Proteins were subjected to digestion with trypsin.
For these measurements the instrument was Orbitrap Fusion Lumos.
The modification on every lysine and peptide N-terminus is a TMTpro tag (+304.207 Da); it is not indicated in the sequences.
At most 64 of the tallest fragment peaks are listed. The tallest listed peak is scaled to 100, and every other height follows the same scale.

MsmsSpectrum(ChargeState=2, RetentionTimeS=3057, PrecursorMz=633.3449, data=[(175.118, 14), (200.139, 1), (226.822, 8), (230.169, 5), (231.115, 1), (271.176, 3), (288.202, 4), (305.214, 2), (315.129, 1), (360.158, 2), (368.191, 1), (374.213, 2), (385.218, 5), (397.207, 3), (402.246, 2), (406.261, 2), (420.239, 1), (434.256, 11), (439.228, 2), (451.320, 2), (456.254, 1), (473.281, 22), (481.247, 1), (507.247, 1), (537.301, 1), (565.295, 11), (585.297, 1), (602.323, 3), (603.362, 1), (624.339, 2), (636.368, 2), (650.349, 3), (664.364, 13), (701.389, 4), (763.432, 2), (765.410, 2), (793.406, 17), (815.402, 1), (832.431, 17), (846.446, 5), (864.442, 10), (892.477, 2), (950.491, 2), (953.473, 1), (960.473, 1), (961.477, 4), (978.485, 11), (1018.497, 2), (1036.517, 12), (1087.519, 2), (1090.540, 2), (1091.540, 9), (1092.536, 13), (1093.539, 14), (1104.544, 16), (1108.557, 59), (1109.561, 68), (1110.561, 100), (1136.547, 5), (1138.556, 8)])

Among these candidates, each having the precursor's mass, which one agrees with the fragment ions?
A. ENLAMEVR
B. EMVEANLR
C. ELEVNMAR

B fits best.

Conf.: 0.99
Peak labels: 175.118 (y1), 288.202 (y2), 402.246 (y3), 473.281 (y4), 602.323 (y5), 701.389 (y6), 832.431 (y7), 434.256 (b1), 565.295 (b2), 664.364 (b3), 793.406 (b4), 864.442 (b5), 978.485 (b6), 271.176 (y2-NH3), 385.218 (y3-NH3), 456.254 (y4-NH3), 585.297 (y5-NH3), 815.402 (y7-NH3), 960.473 (b6-H2O), 406.261 (a1), 537.301 (a2), 636.368 (a3), 765.410 (a4), 950.491 (a6), 624.339 (precursor-H2O++), 315.129 (internal EAN), 360.158 (internal MVE), 305.214 (cleaved tag)